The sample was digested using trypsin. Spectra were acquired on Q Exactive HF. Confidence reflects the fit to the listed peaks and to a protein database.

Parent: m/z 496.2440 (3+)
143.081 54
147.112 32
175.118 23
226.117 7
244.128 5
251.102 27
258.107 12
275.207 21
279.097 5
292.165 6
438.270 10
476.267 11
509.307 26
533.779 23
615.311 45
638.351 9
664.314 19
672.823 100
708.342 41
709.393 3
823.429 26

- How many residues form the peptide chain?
  It has 13 residues.

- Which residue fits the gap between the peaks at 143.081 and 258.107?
  The two peaks differ by 115.026; this matches aspartate (D), residue mass 115.027.

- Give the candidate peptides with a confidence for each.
  AADYDKNAEAYKK
Chance of being right: 0.99

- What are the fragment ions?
  y1 at 147.112, y2 at 275.207, y3 at 438.270, y4 at 509.307, y5 at 638.351, y6 at 709.393, y7 at 823.429, y8++ at 476.267, y9++ at 533.779, y10++ at 615.311, y11++ at 672.823, y12++ at 708.342, b2 at 143.081, b3 at 258.107, y11-NH3++ at 664.314, int(DK) at 244.128, int(DY-CO) at 251.102, int(DY) at 279.097, int(YK) at 292.165

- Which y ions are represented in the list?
  y1, y2, y3, y4, y5, y6, y7, y8, y9, y10, y11 and y12.